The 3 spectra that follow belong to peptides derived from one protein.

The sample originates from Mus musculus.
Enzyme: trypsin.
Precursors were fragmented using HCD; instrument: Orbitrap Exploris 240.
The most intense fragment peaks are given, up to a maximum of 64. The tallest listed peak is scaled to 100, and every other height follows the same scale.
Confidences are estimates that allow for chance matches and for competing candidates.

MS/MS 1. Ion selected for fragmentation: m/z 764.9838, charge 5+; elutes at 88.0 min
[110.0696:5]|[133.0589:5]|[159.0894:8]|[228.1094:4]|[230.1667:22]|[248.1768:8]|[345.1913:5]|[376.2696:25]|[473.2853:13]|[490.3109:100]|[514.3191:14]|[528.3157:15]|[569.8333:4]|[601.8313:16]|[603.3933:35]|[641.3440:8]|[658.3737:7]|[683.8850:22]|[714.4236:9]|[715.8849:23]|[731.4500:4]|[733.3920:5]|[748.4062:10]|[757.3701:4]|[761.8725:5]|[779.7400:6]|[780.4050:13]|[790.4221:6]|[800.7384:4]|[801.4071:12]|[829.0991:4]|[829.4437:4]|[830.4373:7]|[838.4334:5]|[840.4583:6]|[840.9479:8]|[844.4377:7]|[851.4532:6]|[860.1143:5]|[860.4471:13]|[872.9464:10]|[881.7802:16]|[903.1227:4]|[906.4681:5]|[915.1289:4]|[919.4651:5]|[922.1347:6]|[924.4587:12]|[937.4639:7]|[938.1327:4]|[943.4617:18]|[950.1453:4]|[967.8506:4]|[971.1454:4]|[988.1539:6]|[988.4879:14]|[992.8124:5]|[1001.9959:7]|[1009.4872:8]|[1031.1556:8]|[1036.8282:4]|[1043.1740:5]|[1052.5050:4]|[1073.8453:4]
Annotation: y1 +K[TMT6plex] = 376.2696, y2 +N = 490.3109, y3 +I = 603.3933, y4 +Q = 731.4500, b1 +[TMT6plex]-D = 345.1913, b8(2+) = 528.3157, b9(2+) +M[Oxidation] = 601.8313, b10(2+) +L = 658.3737, b11(2+) +D = 715.8849, b12(2+) +E = 780.4050, b13(2+) +Q = 844.4377, b14(2+) +G = 872.9464, b15(2+) +E = 937.4639, b19(3+) = 800.7384, b20(3+) +I = 838.4334, b22(3+) +EE = 924.4587, b23(3+) +G = 943.4617, y2-NH3 = 473.2853, y4-NH3 = 714.4236, y5-NH3 = 829.4437, intact tag = 230.1667
Peptide: [TMT6plex]-DAGIRTLVM[Oxidation]LDEQGEQLERIEEGM[Oxidation]DQINK[TMT6plex]
ID confidence: 0.99

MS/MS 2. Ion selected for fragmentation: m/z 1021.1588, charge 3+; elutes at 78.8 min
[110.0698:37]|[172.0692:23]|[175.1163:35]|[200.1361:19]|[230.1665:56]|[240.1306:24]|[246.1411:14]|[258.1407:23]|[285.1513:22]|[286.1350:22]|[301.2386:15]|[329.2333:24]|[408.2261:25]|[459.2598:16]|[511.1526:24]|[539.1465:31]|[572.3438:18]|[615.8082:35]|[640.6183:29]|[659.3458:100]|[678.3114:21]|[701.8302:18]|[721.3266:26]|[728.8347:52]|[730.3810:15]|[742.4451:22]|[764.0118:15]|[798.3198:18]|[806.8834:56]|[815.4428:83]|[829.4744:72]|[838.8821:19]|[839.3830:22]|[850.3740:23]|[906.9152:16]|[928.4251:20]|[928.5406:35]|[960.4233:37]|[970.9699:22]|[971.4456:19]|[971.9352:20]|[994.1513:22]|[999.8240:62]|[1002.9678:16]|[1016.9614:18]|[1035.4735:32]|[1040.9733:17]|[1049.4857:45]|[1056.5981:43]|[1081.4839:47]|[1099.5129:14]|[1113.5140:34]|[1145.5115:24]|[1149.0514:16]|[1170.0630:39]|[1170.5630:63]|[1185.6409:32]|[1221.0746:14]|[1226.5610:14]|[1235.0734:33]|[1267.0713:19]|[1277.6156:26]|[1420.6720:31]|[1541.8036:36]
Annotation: y1 +R = 175.1163, y4 +GNL = 459.2598, y5 +I = 572.3438, y7 +GI = 742.4451, y8 +S = 829.4744, y9 +V = 928.5406, y10 +Q = 1056.5981, y11 +E = 1185.6409, y14 +ENL = 1541.8036, b1 +[TMT6plex]-V = 329.2333, b4 +TND = 659.3458, b5 +A = 730.3810, a1 = 301.2386, precursor-CH4SO(3+) = 999.8240, int. SGI-H2O = 240.1306, int. SGI = 258.1407, int. IGN = 285.1513, intact tag = 230.1665
Peptide: [TMT6plex]-VTNDARENEM[Oxidation]DENLEQVSGIIGNLR
ID confidence: 0.99

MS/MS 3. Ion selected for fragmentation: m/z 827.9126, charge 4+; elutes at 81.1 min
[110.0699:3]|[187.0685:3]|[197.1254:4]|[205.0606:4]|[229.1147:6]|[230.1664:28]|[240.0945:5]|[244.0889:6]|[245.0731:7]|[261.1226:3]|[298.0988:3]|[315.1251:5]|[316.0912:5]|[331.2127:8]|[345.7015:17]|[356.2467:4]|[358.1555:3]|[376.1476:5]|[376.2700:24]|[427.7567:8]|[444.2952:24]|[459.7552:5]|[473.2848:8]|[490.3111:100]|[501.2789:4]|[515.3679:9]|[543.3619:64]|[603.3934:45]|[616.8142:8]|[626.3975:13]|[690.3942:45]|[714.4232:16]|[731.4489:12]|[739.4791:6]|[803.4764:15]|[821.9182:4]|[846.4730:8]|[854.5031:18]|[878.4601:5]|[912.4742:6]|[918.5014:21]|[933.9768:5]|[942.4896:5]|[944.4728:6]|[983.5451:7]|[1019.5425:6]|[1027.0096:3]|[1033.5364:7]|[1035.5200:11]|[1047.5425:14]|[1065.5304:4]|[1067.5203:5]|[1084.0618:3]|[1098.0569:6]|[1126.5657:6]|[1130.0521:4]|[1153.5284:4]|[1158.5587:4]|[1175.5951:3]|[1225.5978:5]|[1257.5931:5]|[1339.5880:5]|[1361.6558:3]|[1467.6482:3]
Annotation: y1 +K[TMT6plex] = 376.2700, y2 +N = 490.3111, y3 +I = 603.3934, y4 +Q = 731.4489, y5 +D = 846.4730, y16(2+) = 1067.5203, b1 +[TMT6plex]-T = 331.2127, b2 +L = 444.2952, b3 +V = 543.3619, b4 +M[Oxidation] = 690.3942, b5 +L = 803.4764, b6 +D = 918.5014, b7 +E = 1047.5425, b8 +Q = 1175.5951, b10 +GE = 1361.6558, b14(2+) = 944.4728, b16(2+) +IE = 1065.5304, b17(2+) +E = 1130.0521, b18(2+) +G = 1158.5587, y2-NH3 = 473.2848, y4-NH3 = 714.4232, y16-CH4SO(2+) = 1035.5200, b4-CH4SO = 626.3975, b5-CH4SO = 739.4791, b6-CH4SO = 854.5031, b7-CH4SO = 983.5451, a3 = 515.3679, a7 = 1019.5425, int. GE = 187.0685, int. GM[Oxidation] = 205.0606, int. LD = 229.1147, int. DQ = 244.0889, int. DE = 245.0731, int. M[Oxidation]L = 261.1226, int. EQG = 315.1251, int. LDE = 358.1555, int. M[Oxidation]LD = 376.1476, intact tag = 230.1664
Peptide: [TMT6plex]-TLVM[Oxidation]LDEQGEQLERIEEGM[Oxidation]DQINK[TMT6plex]
ID confidence: 0.99

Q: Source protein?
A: Synaptosomal-associated protein 25 (Snap25, P60879).

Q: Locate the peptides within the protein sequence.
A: DAGIRTLVMLDEQGEQLERIEEGMDQINK (41-69), TLVMLDEQGEQLERIEEGMDQINK (46-69), VTNDARENEMDENLEQVSGIIGNLR (137-161).

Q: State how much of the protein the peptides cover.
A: Coverage: 54 of 206 residues, 26%.